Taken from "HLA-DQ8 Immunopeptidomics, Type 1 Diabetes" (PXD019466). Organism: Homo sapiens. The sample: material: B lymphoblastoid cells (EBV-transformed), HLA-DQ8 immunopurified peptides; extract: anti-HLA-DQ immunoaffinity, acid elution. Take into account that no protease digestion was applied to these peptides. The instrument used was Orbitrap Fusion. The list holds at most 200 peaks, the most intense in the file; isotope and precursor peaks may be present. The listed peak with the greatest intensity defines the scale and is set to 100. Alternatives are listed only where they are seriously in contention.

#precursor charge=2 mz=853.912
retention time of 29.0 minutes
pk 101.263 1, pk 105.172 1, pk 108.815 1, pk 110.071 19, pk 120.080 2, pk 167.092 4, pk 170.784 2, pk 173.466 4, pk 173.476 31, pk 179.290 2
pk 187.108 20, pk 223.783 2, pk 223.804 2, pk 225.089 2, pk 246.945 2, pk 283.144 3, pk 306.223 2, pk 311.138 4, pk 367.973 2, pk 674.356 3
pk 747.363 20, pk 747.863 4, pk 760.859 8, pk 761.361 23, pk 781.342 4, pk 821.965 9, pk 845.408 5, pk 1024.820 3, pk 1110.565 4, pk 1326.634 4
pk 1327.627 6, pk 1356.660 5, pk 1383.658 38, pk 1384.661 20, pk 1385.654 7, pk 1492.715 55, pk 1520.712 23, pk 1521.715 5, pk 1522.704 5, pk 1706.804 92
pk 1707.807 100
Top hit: FYVTRTTGPSSEGHPA
Certainty: 90%
Modifications: none
Theoretical neutral mass: 1705.8060 Da
Source protein: Protein FAM234B (FAM234B, A2RU67)
Residues: 558-573
Assignments: 1707.807 precursor+i, 1706.804 precursor, 1492.715 a_14, 1383.658 b_13, 1520.712 b_14, 1384.661 b_13+i, 187.108 y_2, 110.071 imm. H, 760.859 b_14(2+), 1385.654 b_13+2i, 1327.627 b_12+i, 1521.715 b_14+i, 845.408 precursor-17(2+), 311.138 b_2, 1326.634 b_12, 1110.565 b_10, 781.342 y_8, 283.144 a_2, 120.080 imm. F